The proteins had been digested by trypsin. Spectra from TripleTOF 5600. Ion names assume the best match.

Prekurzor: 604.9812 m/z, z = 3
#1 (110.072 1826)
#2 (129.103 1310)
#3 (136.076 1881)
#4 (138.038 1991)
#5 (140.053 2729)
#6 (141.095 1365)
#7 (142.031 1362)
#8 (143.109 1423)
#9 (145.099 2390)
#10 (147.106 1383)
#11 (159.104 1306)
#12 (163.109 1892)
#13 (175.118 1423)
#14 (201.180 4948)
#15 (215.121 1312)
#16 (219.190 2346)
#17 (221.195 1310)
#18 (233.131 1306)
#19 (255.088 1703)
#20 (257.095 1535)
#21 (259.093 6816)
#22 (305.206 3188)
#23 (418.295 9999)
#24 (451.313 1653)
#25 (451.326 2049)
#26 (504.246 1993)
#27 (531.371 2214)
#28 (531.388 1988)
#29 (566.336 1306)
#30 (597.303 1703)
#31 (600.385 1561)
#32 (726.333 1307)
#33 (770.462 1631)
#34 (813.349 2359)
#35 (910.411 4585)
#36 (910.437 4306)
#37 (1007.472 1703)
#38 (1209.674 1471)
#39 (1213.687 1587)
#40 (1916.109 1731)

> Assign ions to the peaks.
175.12 y1 +R, 597.30 y5, 726.33 y6 +E, 910.44 y8 +PS, 1007.47 y9 +P, 504.25 y9²⁺, 418.30 b1 +[iTRAQ8plex]-L, 531.39 b2 +L

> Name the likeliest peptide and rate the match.
[iTRAQ8plex]-LLSTSPPSESSTFR, 99%

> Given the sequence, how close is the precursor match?
With a calculated m/z of 604.9930, the error comes to -19.5 ppm.

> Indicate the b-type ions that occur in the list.
b1 and b2.

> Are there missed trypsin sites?
Zero.

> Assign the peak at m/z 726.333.
What appears at m/z 726.333 is y6, namely the last 6 residues (ESSTFR), charge 1+.